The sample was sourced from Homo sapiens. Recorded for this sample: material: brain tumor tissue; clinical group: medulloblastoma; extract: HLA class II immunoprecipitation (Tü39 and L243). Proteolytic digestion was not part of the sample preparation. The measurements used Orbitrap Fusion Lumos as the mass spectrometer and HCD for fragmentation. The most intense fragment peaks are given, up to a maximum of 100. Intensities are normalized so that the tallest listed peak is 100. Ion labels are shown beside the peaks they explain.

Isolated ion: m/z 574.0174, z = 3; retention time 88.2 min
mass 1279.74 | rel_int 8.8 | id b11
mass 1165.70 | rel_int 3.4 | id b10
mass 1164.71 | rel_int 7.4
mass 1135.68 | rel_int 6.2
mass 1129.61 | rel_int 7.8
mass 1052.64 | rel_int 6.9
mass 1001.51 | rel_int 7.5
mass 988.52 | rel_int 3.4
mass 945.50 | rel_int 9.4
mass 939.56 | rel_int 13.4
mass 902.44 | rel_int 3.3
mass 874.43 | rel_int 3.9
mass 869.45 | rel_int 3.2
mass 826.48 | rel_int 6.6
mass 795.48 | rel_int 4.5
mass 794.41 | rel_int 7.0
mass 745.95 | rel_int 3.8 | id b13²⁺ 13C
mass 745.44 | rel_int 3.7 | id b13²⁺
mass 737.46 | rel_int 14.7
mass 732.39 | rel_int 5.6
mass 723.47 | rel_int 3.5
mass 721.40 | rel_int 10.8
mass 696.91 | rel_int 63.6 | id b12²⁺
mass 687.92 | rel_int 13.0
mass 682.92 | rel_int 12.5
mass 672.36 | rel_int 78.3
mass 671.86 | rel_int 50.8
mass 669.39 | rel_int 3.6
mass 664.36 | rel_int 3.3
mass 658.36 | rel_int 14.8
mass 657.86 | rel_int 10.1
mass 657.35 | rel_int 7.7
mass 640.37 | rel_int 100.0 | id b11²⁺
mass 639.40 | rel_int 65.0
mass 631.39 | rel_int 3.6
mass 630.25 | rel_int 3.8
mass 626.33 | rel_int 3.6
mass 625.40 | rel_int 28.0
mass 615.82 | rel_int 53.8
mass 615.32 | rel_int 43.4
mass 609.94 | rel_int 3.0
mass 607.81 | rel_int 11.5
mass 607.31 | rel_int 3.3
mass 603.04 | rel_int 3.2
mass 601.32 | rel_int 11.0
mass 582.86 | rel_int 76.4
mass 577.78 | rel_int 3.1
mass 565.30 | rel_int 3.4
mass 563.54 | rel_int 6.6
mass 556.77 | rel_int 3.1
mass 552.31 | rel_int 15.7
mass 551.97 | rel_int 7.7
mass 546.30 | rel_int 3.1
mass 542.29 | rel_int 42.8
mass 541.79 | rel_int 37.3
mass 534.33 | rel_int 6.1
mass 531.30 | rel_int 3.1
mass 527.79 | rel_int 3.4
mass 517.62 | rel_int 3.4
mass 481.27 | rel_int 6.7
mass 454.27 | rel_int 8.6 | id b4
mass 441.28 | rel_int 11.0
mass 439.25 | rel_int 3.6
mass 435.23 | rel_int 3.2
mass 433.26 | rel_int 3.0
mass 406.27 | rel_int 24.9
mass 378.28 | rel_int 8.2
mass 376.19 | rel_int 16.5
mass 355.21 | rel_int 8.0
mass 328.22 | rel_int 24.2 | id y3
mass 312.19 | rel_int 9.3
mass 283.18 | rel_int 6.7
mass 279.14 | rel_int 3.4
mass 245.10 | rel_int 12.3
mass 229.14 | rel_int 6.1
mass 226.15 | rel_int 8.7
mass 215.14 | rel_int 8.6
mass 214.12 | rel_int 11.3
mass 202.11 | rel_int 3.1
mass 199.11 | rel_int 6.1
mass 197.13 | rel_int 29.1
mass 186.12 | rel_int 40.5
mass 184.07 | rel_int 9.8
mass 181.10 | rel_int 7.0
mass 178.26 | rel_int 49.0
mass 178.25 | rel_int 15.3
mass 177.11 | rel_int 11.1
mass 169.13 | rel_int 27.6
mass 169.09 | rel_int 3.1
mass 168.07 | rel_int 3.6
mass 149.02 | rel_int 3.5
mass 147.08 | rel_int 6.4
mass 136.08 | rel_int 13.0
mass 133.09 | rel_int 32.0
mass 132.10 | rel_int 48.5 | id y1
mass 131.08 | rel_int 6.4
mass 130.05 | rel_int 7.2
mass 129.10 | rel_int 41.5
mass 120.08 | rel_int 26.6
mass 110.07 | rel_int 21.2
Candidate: DPKIDLIRTLNIPVL - 90%
Modified residues: none
Chemical formula: C79H138N20O22
Error: +0.5 ppm
Explained intensity: 17%
Backbone bonds with an ion: 6 of 14
Protein: Lysosome membrane protein 2 (SCARB2, Q14108)
Residues: 127-141
Taxon: Homo sapiens
Observed mass: 1719.030 Da
Residues whose order the peaks leave open: D1-I4, D5-L10